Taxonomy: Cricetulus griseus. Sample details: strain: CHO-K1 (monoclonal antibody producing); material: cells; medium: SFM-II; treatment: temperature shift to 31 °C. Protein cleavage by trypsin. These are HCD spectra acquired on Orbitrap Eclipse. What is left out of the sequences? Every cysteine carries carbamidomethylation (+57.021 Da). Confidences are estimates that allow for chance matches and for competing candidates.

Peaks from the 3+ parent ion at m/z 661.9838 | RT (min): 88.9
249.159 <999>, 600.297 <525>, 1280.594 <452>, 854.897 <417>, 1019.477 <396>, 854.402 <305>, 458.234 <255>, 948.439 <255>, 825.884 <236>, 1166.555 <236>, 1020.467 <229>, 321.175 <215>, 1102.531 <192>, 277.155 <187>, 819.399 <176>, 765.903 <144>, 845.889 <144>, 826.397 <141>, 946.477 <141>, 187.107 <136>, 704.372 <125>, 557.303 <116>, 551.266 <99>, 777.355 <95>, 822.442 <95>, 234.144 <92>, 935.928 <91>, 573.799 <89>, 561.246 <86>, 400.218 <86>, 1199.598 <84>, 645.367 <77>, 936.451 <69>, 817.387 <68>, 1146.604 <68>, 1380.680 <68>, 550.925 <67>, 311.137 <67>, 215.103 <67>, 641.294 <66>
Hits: {"LYGPSSVNFAEDFVHSSK": 0.99}
Modified residues: none; Precursor mass error: -3.9 ppm; Explained intensity: 66%; Bond coverage: 13 of 17; Precursor neutral mass: 1982.930 Da; Residues the ladder does not order: S5-N8, S17-K18
Peak identities:
187.107,SV internal
234.144,y2+
249.159,a2+
277.155,b2+
321.175,y3+
458.234,y4+
550.925,y15+++
557.303,y5+
777.355,y14++
817.387,y15-NH3++
819.399,y7+
825.884,y15++
845.889,y16-NH3++
854.402,y16++
854.897,y16++ isotope
935.928,y17++
948.439,y8+
1019.477,y9+
1166.555,y10+
1280.594,b12+